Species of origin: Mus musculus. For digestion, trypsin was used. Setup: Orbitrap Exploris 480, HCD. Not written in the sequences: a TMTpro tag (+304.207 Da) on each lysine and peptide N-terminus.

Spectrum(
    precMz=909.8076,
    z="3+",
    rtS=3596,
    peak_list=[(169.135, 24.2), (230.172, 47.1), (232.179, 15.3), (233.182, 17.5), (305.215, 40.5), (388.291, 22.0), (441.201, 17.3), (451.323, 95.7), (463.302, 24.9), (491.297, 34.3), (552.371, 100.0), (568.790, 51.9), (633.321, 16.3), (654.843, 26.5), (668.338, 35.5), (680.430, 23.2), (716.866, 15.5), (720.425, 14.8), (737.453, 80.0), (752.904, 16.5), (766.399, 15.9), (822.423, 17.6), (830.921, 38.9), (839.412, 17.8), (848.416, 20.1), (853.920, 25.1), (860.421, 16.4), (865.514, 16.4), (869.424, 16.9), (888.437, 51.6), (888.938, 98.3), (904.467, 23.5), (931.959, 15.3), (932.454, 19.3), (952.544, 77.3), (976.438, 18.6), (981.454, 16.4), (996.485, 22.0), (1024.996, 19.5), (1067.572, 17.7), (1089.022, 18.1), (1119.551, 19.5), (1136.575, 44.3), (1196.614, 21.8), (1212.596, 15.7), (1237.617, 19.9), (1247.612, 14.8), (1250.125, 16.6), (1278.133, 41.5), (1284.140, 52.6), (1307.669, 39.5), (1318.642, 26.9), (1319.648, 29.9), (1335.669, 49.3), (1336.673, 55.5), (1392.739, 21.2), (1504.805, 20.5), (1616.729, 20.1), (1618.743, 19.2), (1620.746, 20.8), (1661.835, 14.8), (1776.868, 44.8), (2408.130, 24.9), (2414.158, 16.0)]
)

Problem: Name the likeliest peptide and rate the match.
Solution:
1. WASSREDAGAPVEDSQGQTK, 99%

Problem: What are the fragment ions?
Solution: y2 552.371, b14++ isotope 888.938, y1 451.323, y4 737.453, y6 952.544, b10 isotope 1336.673, b7++ 568.790, b14++ 888.437, b10 1335.669, b7 1136.575, whole tag 305.215, a10 1307.669, b13++ 830.921, b10++ 668.338, b1 491.297, b10-NH3 isotope 1319.648, b10-NH3 1318.642, a1 463.302, y3 680.430, y8 1196.614, y10 1392.739, b7-NH3 1119.551, b15++ isotope 932.454, y7 1067.572, int PVED 441.201, y5 865.514, b12++ 766.399, b11++ 716.866, b15++ 931.959, y4-NH3 720.425, b9-NH3 1247.612

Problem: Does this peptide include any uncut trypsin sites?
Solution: 1, located after R5.

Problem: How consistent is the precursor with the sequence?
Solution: Error in ppm: +9.3 (calculated m/z 909.7992).